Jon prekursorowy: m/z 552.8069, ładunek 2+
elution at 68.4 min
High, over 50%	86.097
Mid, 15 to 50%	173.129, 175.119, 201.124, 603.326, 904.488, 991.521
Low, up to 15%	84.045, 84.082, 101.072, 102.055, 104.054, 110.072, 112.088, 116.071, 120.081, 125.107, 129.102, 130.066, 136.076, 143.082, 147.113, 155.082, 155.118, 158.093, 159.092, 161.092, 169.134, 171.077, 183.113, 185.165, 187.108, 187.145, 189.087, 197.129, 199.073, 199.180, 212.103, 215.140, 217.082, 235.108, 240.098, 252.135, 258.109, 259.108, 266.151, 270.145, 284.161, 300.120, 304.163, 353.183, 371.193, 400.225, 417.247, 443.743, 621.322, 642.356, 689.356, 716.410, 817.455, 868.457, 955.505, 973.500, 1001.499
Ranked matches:
1) LSSTLWLER (prob. 0.99)
Elemental formula: C50H81N13O15
Calculated monoisotopic mass: 1103.5975 Da
Explained intensity: 72%
Bonds covered: 8 of 8
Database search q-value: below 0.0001
Organism: Paracoccus denitrificans
Neutral mass: 1103.599 Da
Residues the ladder does not order: none
Interpreted peaks:
y1 175.119
y2 304.163
y3 417.247
y4 603.326
y5 716.410
y6 817.455
y7 904.488
y8 991.521
b2 201.124
y1-NH3 158.093
y7-H2O^2+ 443.743
b2-H2O 183.113
b3-H2O 270.145
b4-H2O 371.193
a2 173.129
int ST-CO 161.092
int ST-H2O 171.077
int TL-CO 187.145
int ST 189.087
int TL-H2O 197.129
int TL 215.140
imm(E-H2O) 84.045
imm(L/I) 86.097
imm(E) 102.055
imm(R-NH3) 112.088
imm(W) 159.092

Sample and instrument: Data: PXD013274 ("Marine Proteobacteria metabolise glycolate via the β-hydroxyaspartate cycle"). Organism(s): Paracoccus denitrificans PD1222. Sample details: strain: PD1222; material: cells; time: mid-exponential phase; extract: SDS lysate, tryptic peptides (SP3). Proteolytic enzyme: trypsin. The measurements were made on Q Exactive.